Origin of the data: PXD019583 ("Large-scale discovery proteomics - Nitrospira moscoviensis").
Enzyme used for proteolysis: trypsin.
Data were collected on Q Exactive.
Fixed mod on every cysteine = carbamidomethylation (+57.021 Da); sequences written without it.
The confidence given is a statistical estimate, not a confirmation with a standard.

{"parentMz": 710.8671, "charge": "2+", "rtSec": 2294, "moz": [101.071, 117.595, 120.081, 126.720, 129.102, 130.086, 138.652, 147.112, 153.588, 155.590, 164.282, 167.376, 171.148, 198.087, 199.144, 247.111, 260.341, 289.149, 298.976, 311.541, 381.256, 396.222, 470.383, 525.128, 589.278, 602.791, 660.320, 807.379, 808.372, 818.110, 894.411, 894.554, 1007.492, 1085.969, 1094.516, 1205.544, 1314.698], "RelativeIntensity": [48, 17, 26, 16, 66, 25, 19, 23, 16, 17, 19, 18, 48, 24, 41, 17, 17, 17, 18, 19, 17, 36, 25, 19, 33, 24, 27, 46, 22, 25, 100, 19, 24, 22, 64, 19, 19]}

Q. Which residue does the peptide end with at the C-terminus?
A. Arginine (R)

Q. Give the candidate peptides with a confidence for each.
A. VVQSISFAGGHYR
Match confidence: confident, 99%

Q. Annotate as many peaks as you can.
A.
- imm Q, 101.071
- imm F, 120.081
- a_2, 171.148
- b_2, 199.144
- b_4-H2O, 396.222
- y_5, 589.278
- y_11-H2O++, 602.791
- y_6, 660.320
- y_7, 807.379
- y_8, 894.411
- y_9, 1007.492
- y_10, 1094.516
- y_11-NH3, 1205.544

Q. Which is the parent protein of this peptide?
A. Phosphoribosylamine--glycine ligase (purD, A0A0K2GC88), residues 400 to 412.

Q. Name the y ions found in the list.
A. y5, y6, y7, y8, y9 and y10.

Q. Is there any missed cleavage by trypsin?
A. None.

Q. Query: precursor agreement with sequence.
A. By calculation the m/z is 710.8702, which means an error of -4.4 ppm.